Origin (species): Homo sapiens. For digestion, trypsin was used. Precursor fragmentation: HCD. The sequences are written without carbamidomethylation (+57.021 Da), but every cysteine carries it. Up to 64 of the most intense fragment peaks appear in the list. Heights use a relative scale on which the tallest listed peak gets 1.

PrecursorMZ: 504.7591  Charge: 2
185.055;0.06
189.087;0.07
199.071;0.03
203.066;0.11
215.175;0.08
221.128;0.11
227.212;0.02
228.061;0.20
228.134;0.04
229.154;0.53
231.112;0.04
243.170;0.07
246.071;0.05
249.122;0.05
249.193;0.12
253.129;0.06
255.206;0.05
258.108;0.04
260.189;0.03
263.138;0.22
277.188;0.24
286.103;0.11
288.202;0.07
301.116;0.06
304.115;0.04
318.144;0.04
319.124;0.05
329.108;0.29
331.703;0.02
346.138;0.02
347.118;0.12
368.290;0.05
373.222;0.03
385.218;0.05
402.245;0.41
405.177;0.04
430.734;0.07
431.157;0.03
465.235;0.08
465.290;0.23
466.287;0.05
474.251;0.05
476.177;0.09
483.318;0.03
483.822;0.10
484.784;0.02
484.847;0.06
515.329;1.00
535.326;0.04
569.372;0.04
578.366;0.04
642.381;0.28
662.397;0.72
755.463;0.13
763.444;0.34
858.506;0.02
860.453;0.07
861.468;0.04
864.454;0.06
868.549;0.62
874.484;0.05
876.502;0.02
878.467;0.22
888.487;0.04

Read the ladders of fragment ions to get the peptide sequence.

The precursor's neutral mass is 1007.504 Da, given m/z 504.7591 and charge 2+.

Beginning at water plus a proton (19.018), read the y ions from the C-terminus:
y2 288.202: +269.184 = a gap that may be L/I + R (this step gives no order)
y3 402.245: +114.043 = N
y4 515.329: +113.084 = L/I
y5 662.397: +147.068 = F
y6 763.444: +101.047 = T
y7 878.467: +115.023 = D
Interval from the last y ion to the full peptide (MH+): 130.04 = S with the terminal +43.01

The b series is read from the N-terminus and starts from a proton (1.007):
b2 246.071: +245.064 = a gap that may be M + N (this step gives no order)
b3 347.118: +101.047 = T

These singly charged ions give only part of the sequence: [+43.0058]-SDTFLN<gap 269.184>. Leu and Ile weigh the same, so both are written L.

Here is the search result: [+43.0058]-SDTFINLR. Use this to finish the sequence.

LR weighs 269.185, for the gap of 269.184.
The whole peptide comes to 1007.504 Da, against 1007.504 measured.

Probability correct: 99%
Ion assignments:
515.329 → y4
662.397 → y5
402.245 → y3
763.444 → y6
329.108 → b3-18
878.467 → y7
228.061 → b2-18
347.118 → b3
221.128 → internal TF-28
476.177 → b4-18
288.202 → y2
860.453 → y7-18
430.734 → y7-18^2
246.071 → b2
319.124 → a3
249.122 → internal TF
385.218 → y3-17
228.134 → internal IN
231.112 → internal TF-18
373.222 → y6-18^2
331.703 → y5^2